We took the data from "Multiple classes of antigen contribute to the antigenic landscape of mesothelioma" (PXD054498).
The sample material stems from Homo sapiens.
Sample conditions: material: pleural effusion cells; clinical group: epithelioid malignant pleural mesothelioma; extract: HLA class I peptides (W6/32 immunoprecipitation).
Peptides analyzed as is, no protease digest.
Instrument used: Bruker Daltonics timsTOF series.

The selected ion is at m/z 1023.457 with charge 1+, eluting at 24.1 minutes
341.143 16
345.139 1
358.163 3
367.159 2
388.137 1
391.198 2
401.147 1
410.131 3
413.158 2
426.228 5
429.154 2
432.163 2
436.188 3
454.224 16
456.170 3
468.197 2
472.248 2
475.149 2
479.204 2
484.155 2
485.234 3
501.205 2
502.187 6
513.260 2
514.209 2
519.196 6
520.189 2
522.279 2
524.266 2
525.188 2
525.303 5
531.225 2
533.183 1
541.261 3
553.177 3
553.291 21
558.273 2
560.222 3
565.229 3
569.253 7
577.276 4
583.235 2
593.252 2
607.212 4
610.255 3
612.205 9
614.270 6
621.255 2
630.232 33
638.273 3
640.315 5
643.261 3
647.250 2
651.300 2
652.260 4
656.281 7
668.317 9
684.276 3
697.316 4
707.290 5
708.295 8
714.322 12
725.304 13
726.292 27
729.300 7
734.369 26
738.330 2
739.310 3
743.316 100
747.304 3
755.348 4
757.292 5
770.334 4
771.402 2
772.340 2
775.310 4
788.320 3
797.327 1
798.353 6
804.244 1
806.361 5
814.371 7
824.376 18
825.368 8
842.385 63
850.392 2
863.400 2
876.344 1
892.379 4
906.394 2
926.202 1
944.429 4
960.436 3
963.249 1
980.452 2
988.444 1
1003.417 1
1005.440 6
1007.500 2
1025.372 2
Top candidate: SSDPDQLVY
Match confidence: 0.99
Calculated mass: 1022.4557 Da
Matched intensity: 55%
Backbone bonds with an ion: 4 of 8
Taxon: Homo sapiens
Precursor neutral mass: 1022.450 Da
Peak labels: 341.14 is internal PDQ; 454.22 is internal PDQL; 456.17 is internal DPDQ; 553.29 is internal PDQLV; 630.23 is b6; 725.30 is b7-H2O; 726.29 is b7-NH3; 734.37 is y6; 743.32 is b7; 824.38 is b8-H2O; 825.37 is b8-H2O iso1; 842.39 is b8; 1005.44 is parent-H2O